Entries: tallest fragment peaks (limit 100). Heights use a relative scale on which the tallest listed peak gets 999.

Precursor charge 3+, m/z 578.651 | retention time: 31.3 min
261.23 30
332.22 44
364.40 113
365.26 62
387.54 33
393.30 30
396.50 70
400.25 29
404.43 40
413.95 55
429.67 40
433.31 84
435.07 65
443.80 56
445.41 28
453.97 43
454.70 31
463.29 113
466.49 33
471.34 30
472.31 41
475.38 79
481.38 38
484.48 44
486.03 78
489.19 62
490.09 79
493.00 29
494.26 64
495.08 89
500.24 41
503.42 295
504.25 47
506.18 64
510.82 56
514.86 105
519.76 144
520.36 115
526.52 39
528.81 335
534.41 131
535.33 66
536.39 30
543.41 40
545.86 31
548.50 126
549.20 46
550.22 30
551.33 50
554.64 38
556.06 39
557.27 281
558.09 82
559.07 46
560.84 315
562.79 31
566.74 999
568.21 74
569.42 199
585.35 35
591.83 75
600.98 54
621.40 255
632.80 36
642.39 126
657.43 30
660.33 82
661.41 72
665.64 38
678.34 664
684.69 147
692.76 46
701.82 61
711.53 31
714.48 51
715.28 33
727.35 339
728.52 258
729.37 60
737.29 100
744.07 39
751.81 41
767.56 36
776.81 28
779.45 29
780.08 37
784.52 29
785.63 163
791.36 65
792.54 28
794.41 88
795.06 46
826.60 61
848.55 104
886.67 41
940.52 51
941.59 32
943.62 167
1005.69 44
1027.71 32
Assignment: KTGNVTLATGIGSTTANK
Confidence: 99%
Backbone bonds with an ion: 10 of 17
Assigned peaks:
y7	678.34
b11 2+	528.81
b12 2+	557.27
y6	621.40
b10	943.62
b8 or b17-H2O 2+	785.63
y5	534.41
b14-H2O 2+	642.39
b12-H2O 2+	548.50
y9	848.55
b16 2+	737.29
b17 2+ or y17-H2O 2+	794.41
y4	433.31
y7-H2O	660.33
y10 2+	475.38
b7	714.48
y3	332.22
b9	886.67
b8-H2O	767.56
y2	261.23

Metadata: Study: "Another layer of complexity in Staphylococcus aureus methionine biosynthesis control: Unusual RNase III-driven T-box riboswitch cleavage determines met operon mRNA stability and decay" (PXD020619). Origin (species): Staphylococcus aureus subsp. aureus str. Newman. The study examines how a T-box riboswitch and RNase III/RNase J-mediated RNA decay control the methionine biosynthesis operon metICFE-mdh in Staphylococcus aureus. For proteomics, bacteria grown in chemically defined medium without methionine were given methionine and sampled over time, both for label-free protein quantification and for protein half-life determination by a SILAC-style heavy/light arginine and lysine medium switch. The sample: strain: Newman; material: cells; medium: chemically defined medium without methionine; treatment: methionine addition after methionine deprivation; dose: 10 mM methionine; time: 240 min after methionine addition; method: Orbitrap Elite, label-free. Proteolytic enzyme: trypsin. The fragments were produced by CID. MS2 resolution: low (0.5 m/z tolerance).